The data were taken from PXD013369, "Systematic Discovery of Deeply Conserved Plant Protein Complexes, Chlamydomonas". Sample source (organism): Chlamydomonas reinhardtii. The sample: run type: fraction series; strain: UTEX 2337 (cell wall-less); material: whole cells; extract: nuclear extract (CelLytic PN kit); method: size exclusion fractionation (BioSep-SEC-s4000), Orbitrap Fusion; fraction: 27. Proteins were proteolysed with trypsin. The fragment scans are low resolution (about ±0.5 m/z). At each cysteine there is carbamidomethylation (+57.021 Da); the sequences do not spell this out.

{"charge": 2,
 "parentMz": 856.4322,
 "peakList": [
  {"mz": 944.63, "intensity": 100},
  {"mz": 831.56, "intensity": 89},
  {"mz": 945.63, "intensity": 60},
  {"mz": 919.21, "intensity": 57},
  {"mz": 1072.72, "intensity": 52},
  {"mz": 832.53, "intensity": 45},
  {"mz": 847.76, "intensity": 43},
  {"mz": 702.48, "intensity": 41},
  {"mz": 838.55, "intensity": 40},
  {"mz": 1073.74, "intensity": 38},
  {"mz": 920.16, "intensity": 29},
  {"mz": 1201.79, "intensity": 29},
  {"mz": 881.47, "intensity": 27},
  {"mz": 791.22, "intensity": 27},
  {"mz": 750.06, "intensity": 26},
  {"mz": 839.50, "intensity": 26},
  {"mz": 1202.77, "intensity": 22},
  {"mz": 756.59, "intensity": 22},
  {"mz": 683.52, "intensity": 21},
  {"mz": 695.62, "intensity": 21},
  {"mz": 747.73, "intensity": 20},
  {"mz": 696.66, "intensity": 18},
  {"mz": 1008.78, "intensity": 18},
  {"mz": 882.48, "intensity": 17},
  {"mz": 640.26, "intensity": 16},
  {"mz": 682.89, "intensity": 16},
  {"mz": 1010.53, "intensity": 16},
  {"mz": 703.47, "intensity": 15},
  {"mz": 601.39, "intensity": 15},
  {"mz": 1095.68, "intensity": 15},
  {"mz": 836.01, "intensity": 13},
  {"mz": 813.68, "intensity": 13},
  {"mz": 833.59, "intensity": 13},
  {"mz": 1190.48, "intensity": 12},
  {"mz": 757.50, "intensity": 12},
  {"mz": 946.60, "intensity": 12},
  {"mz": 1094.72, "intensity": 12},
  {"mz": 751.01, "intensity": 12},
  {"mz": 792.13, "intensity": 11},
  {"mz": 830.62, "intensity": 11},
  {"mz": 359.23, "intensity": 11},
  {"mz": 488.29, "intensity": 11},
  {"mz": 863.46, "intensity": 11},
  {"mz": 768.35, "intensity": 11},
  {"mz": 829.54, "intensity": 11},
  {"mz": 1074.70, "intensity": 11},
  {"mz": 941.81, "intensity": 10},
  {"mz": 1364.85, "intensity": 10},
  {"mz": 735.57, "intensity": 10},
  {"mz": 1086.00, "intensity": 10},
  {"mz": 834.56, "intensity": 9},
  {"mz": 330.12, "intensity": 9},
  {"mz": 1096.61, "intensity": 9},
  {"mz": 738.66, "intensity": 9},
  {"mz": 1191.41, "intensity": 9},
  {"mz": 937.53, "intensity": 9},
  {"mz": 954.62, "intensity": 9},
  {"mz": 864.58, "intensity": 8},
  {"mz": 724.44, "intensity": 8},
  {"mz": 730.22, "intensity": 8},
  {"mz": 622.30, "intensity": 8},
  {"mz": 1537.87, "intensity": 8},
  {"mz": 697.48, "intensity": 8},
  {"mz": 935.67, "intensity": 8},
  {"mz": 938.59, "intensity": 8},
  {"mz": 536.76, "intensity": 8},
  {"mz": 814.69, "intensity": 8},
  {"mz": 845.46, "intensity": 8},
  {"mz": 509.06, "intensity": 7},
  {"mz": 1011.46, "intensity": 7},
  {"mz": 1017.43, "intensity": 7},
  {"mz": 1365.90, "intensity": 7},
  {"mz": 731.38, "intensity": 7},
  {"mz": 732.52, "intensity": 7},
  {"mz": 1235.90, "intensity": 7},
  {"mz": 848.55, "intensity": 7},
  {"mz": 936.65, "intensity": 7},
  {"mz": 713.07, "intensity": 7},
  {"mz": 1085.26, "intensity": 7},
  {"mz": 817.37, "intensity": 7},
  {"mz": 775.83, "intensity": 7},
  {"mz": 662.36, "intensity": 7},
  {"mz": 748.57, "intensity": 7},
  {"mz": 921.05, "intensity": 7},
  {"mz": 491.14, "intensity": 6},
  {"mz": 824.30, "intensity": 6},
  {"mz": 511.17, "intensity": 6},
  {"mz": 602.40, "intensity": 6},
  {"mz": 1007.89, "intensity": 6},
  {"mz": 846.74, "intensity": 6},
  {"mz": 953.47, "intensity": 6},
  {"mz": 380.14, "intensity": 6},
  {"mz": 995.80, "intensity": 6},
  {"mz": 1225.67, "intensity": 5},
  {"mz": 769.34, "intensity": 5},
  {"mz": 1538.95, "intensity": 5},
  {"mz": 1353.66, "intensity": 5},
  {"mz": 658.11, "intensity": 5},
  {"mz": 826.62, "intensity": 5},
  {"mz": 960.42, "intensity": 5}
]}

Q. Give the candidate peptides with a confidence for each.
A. MSEYEKIETLEAIR (very high)

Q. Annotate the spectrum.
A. 330.12 (b(3)-H2O), 359.23 (y(3)), 488.29 (y(4)), 511.17 (b(4)), 601.39 (y(5) or y(10)^2), 622.30 (b(5)-H2O), 640.26 (b(5)), 682.89 (y(11)^2), 702.48 (y(6)), 703.47 (y(6) M+1), 747.73 (y(12)^2), 768.35 (b(6)), 769.34 (b(6) M+1), 791.22 (y(13)^2), 831.56 (y(7)), 832.53 (y(7) M+1), 847.76 (precursor-H2O^2), 863.46 (b(7)-H2O), 881.47 (b(7)), 882.48 (b(7) M+1), 944.63 (y(8)), 945.63 (y(8) M+1), 1010.53 (b(8)), 1011.46 (b(8) M+1), 1072.72 (y(9)), 1073.74 (y(9) M+1), 1201.79 (y(10)), 1202.77 (y(10) M+1), 1353.66 (b(11)), 1364.85 (y(11)), 1365.90 (y(11) M+1), 1537.87 (b(13)), 1538.95 (b(13) M+1)

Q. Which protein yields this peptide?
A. Phosphoenolpyruvate carboxylase 1 (Ppc1, P81831), residues 192 to 205; number of other genes with the same peptide: 1.